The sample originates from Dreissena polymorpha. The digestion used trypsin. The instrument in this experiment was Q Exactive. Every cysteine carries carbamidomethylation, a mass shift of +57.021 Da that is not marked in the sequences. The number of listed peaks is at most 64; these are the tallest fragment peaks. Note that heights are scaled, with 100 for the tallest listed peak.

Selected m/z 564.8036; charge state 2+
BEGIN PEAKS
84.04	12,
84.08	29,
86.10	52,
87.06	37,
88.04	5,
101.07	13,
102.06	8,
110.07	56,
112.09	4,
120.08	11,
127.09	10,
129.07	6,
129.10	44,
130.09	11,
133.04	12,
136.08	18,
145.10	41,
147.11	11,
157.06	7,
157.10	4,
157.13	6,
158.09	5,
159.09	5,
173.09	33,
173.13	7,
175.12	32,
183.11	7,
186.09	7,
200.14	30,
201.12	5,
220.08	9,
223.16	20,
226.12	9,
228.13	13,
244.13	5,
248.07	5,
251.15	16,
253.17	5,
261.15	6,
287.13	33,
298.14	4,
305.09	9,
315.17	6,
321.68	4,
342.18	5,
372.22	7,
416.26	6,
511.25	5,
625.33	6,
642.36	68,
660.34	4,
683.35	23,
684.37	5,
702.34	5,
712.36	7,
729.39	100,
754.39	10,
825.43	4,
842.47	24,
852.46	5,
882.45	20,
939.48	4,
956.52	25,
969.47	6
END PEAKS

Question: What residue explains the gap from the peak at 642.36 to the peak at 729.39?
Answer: gap=87.03; residue=serine (S); residue mass=87.03

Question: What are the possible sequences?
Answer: TANISPEQLR (prob. 0.99)

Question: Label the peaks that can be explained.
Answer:
m/z 729.39: y6+
m/z 642.36: y5+
m/z 86.10: immonium L/I
m/z 145.10: a2+
m/z 87.06: immonium N
m/z 287.13: b3+
m/z 173.09: b2+
m/z 175.12: y1+
m/z 200.14: int(NI-CO)
m/z 956.52: y8+
m/z 842.47: y7+
m/z 228.13: int(NI)
m/z 101.07: immonium Q
m/z 84.04: immonium E-H2O
m/z 102.06: immonium E
m/z 183.11: int(IS-H2O)
m/z 712.36: y6-NH3+
m/z 173.13: int(IS-CO)
m/z 186.09: int(AN)
m/z 315.17: int(NIS)
m/z 416.26: y3+
m/z 625.33: y5-NH3+
m/z 158.09: y1-NH3+
m/z 201.12: int(IS)
m/z 321.68: y5++
m/z 939.48: y8-NH3+
m/z 112.09: immonium R-NH3

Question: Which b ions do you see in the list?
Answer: b2 and b3.

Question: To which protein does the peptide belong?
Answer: arginine--tRNA ligase (DPMN_108006, A0A9D4QKG4), residues 606 to 615.